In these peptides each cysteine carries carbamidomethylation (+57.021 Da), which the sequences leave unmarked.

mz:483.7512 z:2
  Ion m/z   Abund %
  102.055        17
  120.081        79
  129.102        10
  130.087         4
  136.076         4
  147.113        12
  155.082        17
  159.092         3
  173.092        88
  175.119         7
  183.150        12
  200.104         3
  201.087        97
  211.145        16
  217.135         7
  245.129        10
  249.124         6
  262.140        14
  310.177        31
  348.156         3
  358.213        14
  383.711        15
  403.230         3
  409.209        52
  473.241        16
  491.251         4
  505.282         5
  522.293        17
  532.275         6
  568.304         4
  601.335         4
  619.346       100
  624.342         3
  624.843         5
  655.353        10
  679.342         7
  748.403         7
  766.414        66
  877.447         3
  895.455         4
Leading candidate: AEFPIFDK
Match probability: 99%
Molecular formula: C47H67N9O13; Theoretical neutral mass: 965.4858 Da; Precursor mass error: +2.1 ppm; Explained intensity: 89%; Precursor neutral mass: 965.488 Da; Order taken from the database: none
Ion assignments: {"immonium E": 102.055, "immonium F": 120.081, "y1-H2O": 129.102, "y1-NH3": 130.087, "y1": 147.113, "a2": 173.092, "internal-PI-CO": 183.150, "b2": 201.087, "internal-PI": 211.145, "internal-FP-CO": 217.135, "internal-FP": 245.129, "y2": 262.140, "y5++": 310.177, "b3": 348.156, "internal-FPI": 358.213, "y6++": 383.711, "y3": 409.209, "internal-PIFD": 473.241, "internal-FPIF": 505.282, "y4": 522.293, "y5-H2O": 601.335, "y5": 619.346, "y6-H2O": 748.403, "y6": 766.414, "y7-H2O": 877.447, "y7": 895.455}
Probably co-isolated: RAQLGEIFELDR, charge 3, m/z 482.93; its peaks: y1 175.119, y3 403.230, y4 532.275, b6 655.353, y5 679.342

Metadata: The sample was taken from Arabidopsis thaliana. The sample: material: whole seedlings; time: 11 days old. The digest was prepared with trypsin. Measured on Orbitrap Fusion Lumos (HCD).